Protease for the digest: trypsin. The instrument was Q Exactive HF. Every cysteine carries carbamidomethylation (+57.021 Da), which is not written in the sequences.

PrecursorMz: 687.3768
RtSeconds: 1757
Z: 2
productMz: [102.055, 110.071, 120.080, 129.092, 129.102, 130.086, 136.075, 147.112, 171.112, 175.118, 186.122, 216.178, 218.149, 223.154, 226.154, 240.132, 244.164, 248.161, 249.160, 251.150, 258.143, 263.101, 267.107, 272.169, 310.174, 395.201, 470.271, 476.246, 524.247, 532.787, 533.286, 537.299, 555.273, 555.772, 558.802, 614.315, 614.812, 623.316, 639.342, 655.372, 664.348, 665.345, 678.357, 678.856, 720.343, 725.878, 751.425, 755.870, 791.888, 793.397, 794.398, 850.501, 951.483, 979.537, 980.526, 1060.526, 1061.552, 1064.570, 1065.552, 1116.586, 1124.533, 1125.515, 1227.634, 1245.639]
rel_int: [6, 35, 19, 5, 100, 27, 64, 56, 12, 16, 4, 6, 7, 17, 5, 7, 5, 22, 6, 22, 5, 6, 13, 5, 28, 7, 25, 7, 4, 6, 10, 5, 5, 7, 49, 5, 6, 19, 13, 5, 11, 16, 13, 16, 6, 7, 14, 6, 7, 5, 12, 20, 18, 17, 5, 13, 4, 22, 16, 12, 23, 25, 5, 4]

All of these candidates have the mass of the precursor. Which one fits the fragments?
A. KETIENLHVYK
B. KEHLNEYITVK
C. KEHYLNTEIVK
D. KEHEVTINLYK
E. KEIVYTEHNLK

Answer: D (KEHEVTINLYK).

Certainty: very high, 99%
What each peak is: 102.055 is E immonium; 110.071 is H immonium; 129.102 is y1-H2O+; 130.086 is y1-NH3+; 136.075 is Y immonium; 147.112 is y1+; 240.132 is b2-H2O+; 258.143 is b2+; 267.107 is internal EH; 310.174 is y2+; 395.201 is b3+; 476.246 is b8++; 524.247 is b4+; 532.787 is b9++; 537.299 is y4+; 558.802 is y9++; 614.315 is b10++; 614.812 is y10-NH3++; 623.316 is b5+; 678.357 is p-H2O++; 678.856 is p-NH3++; 751.425 is y6+; 850.501 is y7+; 951.483 is b8+; 979.537 is y8+; 1064.570 is b9+; 1116.586 is y9+; 1227.634 is b10+; 1245.639 is y10+